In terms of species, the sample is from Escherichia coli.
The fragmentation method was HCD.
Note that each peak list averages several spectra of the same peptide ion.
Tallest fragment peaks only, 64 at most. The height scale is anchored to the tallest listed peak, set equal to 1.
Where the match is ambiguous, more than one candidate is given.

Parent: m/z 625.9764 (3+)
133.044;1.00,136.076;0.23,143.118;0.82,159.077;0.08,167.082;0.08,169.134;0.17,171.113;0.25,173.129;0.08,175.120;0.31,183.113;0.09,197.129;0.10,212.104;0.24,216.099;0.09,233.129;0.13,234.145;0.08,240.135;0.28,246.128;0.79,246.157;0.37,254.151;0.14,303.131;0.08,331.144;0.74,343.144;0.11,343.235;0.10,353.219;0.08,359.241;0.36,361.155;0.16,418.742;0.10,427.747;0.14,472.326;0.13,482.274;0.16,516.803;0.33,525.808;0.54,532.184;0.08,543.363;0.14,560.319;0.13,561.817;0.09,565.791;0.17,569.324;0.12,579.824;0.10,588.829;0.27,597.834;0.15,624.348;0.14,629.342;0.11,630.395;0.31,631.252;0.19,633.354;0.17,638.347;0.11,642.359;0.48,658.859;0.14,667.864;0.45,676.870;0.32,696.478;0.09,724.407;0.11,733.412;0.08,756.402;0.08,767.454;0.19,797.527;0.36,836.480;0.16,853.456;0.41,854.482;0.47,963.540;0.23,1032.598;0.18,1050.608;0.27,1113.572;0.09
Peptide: GIC(+57.02)LSAGS(+79.97)PVSHSALIAR
Probability correct: 75%
Competing matches: GIC(+57.02)LS(+79.97)AGSPVSHSALIAR (prob. 20%)
These differ only in where the modification sits.
Source protein: PEP-dependent dihydroxyacetone kinase, phosphoryl donor subunit DhaM (dhaM, P37349)
Location: 419-436
Assigned peaks, assuming the first: y1 (175.120), y2 (246.157), y3 (359.241), y4 (472.326), y5 (543.363), y6 (630.395), y7 (767.454), y8 (854.482), y8²⁺ (427.747), y10 (1050.608), y10²⁺ (525.808), b2 (171.113), b3 (331.144), y8-H2O (836.480), y8-H2O²⁺ (418.742), y10-H2O (1032.598), y10-H2O²⁺ (516.803), y11-H3PO4²⁺ (560.319), y12-H3PO4²⁺ (588.829), y13-H3PO4²⁺ (624.348), y14-H3PO4²⁺ (667.864), y15-H3PO4²⁺ (724.407), a2 (143.118), int. SA (159.077), int. PV-CO (169.134), int. PV (197.129), int. SAG (216.099), int. C(+57.02)LS-H2O (343.144), int. C(+57.02)LS (361.155), immonium C(cam) (133.044)